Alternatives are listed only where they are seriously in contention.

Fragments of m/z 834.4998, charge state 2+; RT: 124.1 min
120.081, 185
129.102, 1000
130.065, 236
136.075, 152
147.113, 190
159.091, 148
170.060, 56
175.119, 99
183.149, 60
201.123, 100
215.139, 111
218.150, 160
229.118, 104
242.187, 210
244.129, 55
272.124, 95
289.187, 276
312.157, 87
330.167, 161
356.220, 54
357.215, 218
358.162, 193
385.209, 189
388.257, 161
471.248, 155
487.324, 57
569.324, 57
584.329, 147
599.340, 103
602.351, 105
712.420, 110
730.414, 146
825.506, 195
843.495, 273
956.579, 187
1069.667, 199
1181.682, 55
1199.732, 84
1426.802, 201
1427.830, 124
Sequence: LKDLELLLQDVVAAK
Reliability: almost certain
Chemical formula: C76H134N18O23
Error: -1.1 ppm
Bond coverage: 12 of 14
Order not shown by the fragments: L1-K2, L4-E5
Peak labels:
y1 147.113
y2 218.150
y3 289.187
y4 388.257
y5 487.324
y6 602.351
y7 730.414
y8 843.495
y9 956.579
y10 1069.667
y13 1426.802
b2 242.187
b3 357.215
b5 599.340
b6 712.420
b7 825.506
b10 1181.682
y1-H2O 129.102
y2-NH3 201.123
int(DL) 229.118
int(KD) 244.129
int(LEL) 356.220
int(DLE) 358.162
int(DVVA) 385.209
int(DLEL) 471.248

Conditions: Taxon: Glycine max. Sample details: material: leaf; setting: growth chamber, vermiculite; time: 28 days after planting. The sample was digested using trypsin. Data were collected on Q Exactive HF.